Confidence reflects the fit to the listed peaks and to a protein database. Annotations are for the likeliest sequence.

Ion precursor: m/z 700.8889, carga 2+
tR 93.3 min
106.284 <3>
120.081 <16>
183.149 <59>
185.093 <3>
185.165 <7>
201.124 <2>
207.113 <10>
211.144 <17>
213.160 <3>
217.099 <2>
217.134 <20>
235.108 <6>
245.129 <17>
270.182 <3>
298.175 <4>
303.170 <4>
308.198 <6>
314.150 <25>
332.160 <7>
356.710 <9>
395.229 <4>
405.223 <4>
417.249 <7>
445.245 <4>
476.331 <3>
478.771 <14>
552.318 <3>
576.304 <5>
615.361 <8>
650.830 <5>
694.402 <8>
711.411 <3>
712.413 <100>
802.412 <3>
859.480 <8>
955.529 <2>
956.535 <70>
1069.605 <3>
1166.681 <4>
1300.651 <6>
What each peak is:
y3: 405.223
y5: 615.361
y6: 712.413
y6++: 356.710
y7: 859.480
y8: 956.535
y8++: 478.771
y10: 1166.681
b2: 235.108
b3: 332.160
b4: 445.245
y6-H2O: 694.402
b2-H2O: 217.099
b3-H2O: 314.150
a2: 207.113
a4: 417.249
internal PI-CO: 183.149
internal SP: 185.093
internal LS: 201.124
internal PI: 211.144
internal PF-CO: 217.134
internal PF: 245.129
internal SPI: 298.175
internal PIP: 308.198
internal SPIP: 395.229
internal PIPFP: 552.318
imm. F: 120.081
Peptide call: FSPIPFPPLSYK[Label:13C(6)15N(2)]
Match probability: 99%
Mods: a heavy SILAC label on K12; Chemical formula: C65[13C]6H101N11[15N]2O16; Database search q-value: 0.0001; Species: Homo sapiens; Residues whose order the peaks leave open: F1-S2, P8-L9, S10-K12

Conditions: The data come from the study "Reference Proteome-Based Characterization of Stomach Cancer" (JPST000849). Organism(s): Homo sapiens. The sample: strain: SNU-1; material: cells; health: stomach cancer; fraction: fraction 7. Enzyme used for proteolysis: trypsin. The fragmentation method was HCD, and the measurements were made on Q Exactive.